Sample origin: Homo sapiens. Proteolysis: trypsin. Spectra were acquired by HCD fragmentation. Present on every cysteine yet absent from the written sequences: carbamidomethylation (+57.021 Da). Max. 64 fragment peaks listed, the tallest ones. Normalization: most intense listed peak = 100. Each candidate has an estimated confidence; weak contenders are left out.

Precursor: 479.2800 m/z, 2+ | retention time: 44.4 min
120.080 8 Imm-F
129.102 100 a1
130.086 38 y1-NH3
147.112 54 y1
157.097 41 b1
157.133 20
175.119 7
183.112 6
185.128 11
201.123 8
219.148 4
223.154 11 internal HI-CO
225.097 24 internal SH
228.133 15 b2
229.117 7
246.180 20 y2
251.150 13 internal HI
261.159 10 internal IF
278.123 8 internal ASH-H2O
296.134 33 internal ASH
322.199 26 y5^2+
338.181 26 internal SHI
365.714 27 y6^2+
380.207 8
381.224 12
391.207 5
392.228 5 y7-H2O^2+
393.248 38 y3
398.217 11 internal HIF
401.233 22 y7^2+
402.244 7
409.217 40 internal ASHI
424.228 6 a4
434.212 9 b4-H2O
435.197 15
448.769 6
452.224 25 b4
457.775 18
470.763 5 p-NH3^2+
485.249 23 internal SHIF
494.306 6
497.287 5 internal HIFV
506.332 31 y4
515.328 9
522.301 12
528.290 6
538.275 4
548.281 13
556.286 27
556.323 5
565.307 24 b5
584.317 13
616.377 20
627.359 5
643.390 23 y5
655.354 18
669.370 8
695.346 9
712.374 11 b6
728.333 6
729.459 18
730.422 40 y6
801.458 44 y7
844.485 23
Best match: [Carbamyl]-LASHIFVK - 99%
Modified residues: carbamylation on the N-terminus | Molecular formula: C45H72N12O11 | Calculated monoisotopic mass: 956.5444 Da | Mass error: +1.1 ppm | Bonds covered: 7 of 7 | Neutral mass: 956.545 Da | Residues whose order the peaks leave open: none